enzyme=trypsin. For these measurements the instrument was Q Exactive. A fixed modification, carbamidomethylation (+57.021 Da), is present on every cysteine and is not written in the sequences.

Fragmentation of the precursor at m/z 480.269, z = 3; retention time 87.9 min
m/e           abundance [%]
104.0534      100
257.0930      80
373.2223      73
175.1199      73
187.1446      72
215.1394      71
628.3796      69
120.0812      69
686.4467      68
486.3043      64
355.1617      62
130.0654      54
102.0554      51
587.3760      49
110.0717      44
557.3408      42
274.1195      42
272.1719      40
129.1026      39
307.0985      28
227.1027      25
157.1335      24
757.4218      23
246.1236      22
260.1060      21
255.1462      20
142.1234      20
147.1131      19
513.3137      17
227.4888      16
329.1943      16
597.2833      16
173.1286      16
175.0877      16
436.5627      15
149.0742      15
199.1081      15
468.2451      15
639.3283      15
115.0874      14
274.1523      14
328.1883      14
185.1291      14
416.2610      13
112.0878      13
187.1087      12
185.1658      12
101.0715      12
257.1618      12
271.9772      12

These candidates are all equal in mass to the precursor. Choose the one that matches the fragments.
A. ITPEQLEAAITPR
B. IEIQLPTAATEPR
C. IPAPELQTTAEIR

Selected: A, ITPEQLEAAITPR. Matched b and y ions by option: 8 for A, 2 for B and 1 for C.

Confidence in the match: 99%
Labelled peaks: 175.1199 is y1, 272.1719 is y2, 373.2223 is y3, 486.3043 is y4, 557.3408 is y5, 628.3796 is y6, 757.4218 is y7, 215.1394 is b2, 255.1462 is y2-NH3, 187.1446 is a2, 355.1617 is internal-PEQ, 468.2451 is internal-PEQL, 101.0715 is immonium Q, 102.0554 is immonium E, 112.0878 is immonium R-NH3